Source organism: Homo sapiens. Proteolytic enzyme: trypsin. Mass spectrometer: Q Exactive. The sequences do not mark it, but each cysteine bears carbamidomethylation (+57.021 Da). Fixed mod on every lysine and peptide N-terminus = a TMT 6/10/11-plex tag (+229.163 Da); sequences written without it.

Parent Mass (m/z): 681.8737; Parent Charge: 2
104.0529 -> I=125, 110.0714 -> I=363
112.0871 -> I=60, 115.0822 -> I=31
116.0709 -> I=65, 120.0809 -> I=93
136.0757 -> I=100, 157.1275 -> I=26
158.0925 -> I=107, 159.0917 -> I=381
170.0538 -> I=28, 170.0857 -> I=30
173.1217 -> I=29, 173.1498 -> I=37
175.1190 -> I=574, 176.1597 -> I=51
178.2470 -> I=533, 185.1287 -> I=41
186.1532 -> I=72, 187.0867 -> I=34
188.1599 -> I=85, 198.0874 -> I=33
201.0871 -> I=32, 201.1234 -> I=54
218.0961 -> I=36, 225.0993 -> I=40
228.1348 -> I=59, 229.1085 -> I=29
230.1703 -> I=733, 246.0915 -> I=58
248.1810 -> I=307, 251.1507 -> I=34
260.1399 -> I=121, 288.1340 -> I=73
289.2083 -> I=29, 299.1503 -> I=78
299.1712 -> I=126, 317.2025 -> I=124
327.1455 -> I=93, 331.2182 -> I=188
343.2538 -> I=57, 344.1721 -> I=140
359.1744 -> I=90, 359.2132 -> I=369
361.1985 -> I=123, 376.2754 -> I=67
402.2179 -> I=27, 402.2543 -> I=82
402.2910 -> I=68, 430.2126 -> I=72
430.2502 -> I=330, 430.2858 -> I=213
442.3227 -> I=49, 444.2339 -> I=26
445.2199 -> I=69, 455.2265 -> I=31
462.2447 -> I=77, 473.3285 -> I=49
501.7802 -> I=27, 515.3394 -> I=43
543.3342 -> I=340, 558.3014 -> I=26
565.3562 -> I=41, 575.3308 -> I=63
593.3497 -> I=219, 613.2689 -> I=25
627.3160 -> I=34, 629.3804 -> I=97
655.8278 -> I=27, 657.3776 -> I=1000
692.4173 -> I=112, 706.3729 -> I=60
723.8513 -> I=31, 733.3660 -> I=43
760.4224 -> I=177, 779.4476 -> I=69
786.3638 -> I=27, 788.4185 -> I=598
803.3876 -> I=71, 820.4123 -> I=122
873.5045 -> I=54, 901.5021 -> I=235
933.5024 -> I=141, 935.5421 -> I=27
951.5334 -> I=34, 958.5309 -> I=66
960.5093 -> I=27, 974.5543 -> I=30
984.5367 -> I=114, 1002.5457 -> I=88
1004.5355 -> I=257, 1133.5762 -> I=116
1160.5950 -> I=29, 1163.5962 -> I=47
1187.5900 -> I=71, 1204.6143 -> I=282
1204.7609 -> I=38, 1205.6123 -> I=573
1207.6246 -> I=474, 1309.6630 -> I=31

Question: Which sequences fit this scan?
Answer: EALNMLTWR, very strong

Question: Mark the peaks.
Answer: 175.1190 is y1, 361.1985 is y2, 462.2447 is y3, 575.3308 is y4, 706.3729 is y5, 820.4123 is y6, 933.5024 is y7, 1004.5355 is y8, 359.2132 is b1, 430.2502 is b2, 543.3342 is b3, 657.3776 is b4, 788.4185 is b5, 901.5021 is b6, 1002.5457 is b7, 158.0925 is y1-NH3, 344.1721 is y2-NH3, 444.2339 is y3-H2O, 445.2199 is y3-NH3, 558.3014 is y4-NH3, 803.3876 is y6-NH3, 984.5367 is b7-H2O, 331.2182 is a1, 402.2543 is a2, 515.3394 is a3, 629.3804 is a4, 760.4224 is a5, 873.5045 is a6, 974.5543 is a7, 185.1287 is internal-AL, 218.0961 is internal-NM-CO, 228.1348 is internal-LN, 246.0915 is internal-NM, 260.1399 is internal-TW-CO, 288.1340 is internal-TW, 299.1712 is internal-ALN, 359.1744 is internal-LNM, 430.2126 is internal-ALNM, 104.0529 is immonium M, 112.0871 is immonium R-NH3, 159.0917 is immonium W, 230.1703 is cleaved tag